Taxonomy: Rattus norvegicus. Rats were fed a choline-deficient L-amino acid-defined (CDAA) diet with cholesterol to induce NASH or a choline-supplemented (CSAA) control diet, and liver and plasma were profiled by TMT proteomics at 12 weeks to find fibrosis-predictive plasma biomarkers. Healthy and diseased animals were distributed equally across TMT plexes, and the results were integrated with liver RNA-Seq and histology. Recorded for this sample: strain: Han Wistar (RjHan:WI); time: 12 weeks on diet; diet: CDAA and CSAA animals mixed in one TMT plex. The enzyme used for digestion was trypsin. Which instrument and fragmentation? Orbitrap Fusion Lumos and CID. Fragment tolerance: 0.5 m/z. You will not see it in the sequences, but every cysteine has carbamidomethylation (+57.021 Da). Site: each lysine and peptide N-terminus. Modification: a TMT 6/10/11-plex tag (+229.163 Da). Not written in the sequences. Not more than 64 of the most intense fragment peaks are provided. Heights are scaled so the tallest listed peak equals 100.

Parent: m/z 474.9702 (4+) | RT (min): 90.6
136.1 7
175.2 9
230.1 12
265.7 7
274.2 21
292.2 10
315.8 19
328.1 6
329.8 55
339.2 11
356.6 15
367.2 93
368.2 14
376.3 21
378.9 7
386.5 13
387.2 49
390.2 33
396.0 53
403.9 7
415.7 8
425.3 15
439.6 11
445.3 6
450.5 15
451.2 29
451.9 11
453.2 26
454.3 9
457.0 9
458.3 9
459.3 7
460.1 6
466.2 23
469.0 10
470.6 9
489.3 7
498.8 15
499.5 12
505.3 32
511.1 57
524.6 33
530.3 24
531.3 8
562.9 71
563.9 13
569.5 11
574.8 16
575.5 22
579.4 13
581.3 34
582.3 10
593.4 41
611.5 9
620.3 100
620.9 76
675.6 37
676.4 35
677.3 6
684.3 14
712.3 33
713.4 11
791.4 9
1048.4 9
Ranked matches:
1) HYQDGAFHMQYDR - 0.99
PTMs: only the fixed ones; Chemical formula: C81[13C]4H118N23[15N]O24S; Monoisotopic mass: 1895.8576 Da; Mass error: -3.1 ppm; Intensity explained: 61%; Bonds covered: 11 of 12; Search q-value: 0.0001; Protein: Protein disulfide-isomerase A5 (Pdia5, Q5I0H9); Protein positions: 110-122; Observed mass: 1895.852 Da; Cleavage: one end was not made by the enzyme
Peak assignments:
- y10(2+), 620.3
- b1, 367.2
- y9(2+), 562.9
- y12(3+), 511.1
- b3(2+), 329.8
- b8(3+), 396.0
- b4(2+), 387.2
- b8(2+), 593.4
- y4, 581.3
- b7(2+), 524.6
- y5, 712.3
- b6(2+), 451.2
- y3, 453.2
- b2, 530.3
- y5(2+) or y8(3+), 356.6
- y7(2+), 498.8
- y6(2+), 425.3
- y11(2+), 684.3
- b1+i, 368.2
- y5+i, 713.4
- a1, 339.2
- y4+i, 582.3
- y1, 175.2
- precursor-H2O(4+), 470.6
- y3+i, 454.3
- b7, 1048.4
- b5(2+), 415.7
- b2+i, 531.3
- b2(2+), 265.7
- Imm-Y, 136.1